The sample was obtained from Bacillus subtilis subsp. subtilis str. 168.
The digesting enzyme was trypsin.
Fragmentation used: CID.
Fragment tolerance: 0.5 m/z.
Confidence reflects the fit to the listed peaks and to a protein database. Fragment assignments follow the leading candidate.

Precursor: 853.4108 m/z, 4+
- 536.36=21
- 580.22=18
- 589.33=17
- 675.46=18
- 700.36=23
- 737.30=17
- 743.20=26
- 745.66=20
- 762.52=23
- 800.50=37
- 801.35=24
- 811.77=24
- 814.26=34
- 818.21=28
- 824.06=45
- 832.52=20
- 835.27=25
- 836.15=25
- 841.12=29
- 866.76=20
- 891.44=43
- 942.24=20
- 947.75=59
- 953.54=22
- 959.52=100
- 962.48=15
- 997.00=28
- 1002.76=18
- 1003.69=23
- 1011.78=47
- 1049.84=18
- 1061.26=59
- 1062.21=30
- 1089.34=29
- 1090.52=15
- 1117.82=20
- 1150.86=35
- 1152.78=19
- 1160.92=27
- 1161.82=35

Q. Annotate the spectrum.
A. 536.36 (y4), 814.26 (y6), 942.24 (y7), 947.75 (y16++), 1011.78 (y17++), 1061.26 (y18++), 1117.82 (y19++), 745.66 (y19+++), 675.46 (b5), 762.52 (b6), 891.44 (b7), 962.48 (b8), 589.33 (b10++), 1049.84 (b18++), 700.36 (b18+++), 743.20 (b19+++), 800.50 (b21+++), 824.06 (b22+++), 866.76 (b23+++), 959.52 (b25+++), 997.00 (b26+++)

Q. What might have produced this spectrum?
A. REEFLSEAQSLVQHSRAEEGNAQYDLFEK
Estimated confidence: high
Lower-ranked matches: n/a